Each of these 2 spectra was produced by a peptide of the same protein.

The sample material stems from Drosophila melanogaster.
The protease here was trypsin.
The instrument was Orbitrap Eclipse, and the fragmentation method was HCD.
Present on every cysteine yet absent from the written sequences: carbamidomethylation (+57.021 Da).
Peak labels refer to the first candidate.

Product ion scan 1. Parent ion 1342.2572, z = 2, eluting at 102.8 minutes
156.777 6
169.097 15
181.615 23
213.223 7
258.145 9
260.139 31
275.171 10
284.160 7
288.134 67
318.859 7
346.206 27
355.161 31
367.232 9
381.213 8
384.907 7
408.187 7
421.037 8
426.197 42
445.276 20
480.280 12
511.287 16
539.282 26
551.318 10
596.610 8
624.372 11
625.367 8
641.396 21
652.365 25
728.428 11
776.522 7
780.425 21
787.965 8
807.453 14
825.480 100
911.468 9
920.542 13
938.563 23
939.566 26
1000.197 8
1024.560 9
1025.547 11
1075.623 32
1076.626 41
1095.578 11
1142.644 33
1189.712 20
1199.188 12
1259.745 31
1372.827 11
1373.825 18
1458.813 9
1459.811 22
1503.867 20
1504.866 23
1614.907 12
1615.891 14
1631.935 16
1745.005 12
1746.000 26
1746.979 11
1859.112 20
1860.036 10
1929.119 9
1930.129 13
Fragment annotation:
275.171 y(2) +QK
346.206 y(3) +A
445.276 y(4) +V
641.396 y(6) +PV
728.428 y(7) +S
825.480 y(8) +P
938.563 y(9) +L
1075.623 y(10) +H
1259.745 y(12) +AI
1372.827 y(13) +I
1503.867 y(14) +M
1631.935 y(15) +Q
1745.005 y(16) +L
1929.119 y(18) +AL
288.134 b(2) +TW
258.145 y(2)-NH3
624.372 y(6)-NH3
1614.907 y(15)-NH3
807.453 y(15)-H2O^2+
260.139 a(2)
169.097 int. PA
284.160 int. SPV
355.161 int. PAGE
367.232 int. PVVA
381.213 int. PSPV
426.197 int. PAGEA
480.280 int. PSPVV
539.282 int. PAGEAL
551.318 int. PSPVVA
939.566 y(9) isotope
1076.626 y(10) isotope
1373.825 y(13) isotope
1504.866 y(14) isotope
1930.129 y(18) isotope
Leading candidate: TWLPAGEALLQMIAIHLPSPVVAQK
Confidence: almost certain

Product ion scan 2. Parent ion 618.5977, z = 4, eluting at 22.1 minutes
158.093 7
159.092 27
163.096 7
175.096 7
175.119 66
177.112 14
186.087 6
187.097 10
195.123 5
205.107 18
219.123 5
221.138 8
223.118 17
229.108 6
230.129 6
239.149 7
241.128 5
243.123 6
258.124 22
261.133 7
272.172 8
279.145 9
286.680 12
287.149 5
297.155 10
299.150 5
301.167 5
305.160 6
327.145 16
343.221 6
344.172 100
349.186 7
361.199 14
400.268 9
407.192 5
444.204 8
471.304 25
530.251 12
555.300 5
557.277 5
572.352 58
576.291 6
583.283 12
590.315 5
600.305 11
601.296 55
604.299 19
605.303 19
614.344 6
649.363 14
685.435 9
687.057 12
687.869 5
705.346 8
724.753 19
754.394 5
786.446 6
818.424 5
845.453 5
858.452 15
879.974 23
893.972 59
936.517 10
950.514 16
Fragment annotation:
175.119 y(1) +R
272.172 y(2) +P
400.268 y(3) +K
471.304 y(4) +A
572.352 y(5) +T
286.680 y(5)^2+
685.435 y(6) +I
343.221 y(6)^2+
649.363 y(17)^3+
687.057 y(18)^3+ +I
724.753 y(19)^3+ +I
786.446 y(21)^3+ +GQ
858.452 b(16)^2+
893.972 b(17)^2+ +A
950.514 b(18)^2+ +I
158.093 y(1)-NH3
614.344 p-NH3^4+
Leading candidate: GGGQIIPTTRRCLYAAAITAKPR
Confidence: almost certain

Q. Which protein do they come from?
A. Eukaryotic translation elongation factor 2 (eEF2, P13060).

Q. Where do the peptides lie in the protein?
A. TWLPAGEALLQMIAIHLPSPVVAQK (328-352), GGGQIIPTTRRCLYAAAITAKPR (703-725).

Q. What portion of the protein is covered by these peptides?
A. The peptides cover 48 of the 844 residues, i.e. 6%.